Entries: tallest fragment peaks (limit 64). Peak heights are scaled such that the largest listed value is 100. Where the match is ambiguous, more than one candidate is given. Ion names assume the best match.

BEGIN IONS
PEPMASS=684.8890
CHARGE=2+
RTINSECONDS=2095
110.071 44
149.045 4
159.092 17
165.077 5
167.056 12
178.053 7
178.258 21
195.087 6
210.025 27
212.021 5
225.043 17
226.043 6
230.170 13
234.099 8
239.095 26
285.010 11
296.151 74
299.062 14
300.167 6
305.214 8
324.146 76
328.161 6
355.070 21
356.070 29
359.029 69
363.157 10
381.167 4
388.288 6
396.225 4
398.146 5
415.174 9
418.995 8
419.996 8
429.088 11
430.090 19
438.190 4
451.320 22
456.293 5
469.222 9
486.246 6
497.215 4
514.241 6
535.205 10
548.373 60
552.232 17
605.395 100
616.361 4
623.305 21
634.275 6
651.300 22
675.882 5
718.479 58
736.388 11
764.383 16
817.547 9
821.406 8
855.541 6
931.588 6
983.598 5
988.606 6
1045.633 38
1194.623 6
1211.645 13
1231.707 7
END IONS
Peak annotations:
110.071 H immonium
159.092 W immonium
296.151 a2
305.214 intact tag
324.146 b2
328.161 int GGNV
363.157 b3-H2O
381.167 b3
415.174 int WGGN
438.190 b4
451.320 y1
535.205 b5-NH3
548.373 y2
552.232 b5
605.395 y3
616.361 y9++
623.305 a6
634.275 b6-NH3
651.300 b6
675.882 parent-H2O++
718.479 y4
736.388 a7
764.383 b7
817.547 y5
821.406 b8
931.588 y6
988.606 y7
1045.633 y8
1231.707 y9
Putative peptide: HWGGNVLGPK[TMTpro]
Confidence: 99%
PTMs: a TMTpro tag on K10
Elemental formula: C57[13C]7H98N16[15N]2O15
Theoretical neutral mass: 1367.7635 Da
Share of listed intensity explained: 61%
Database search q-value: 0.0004
Measured neutral mass: 1367.763 Da

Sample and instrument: Sample origin: Mus musculus. The sample: material: heart. Enzyme used for proteolysis: trypsin. Setup: Orbitrap Fusion Lumos, HCD.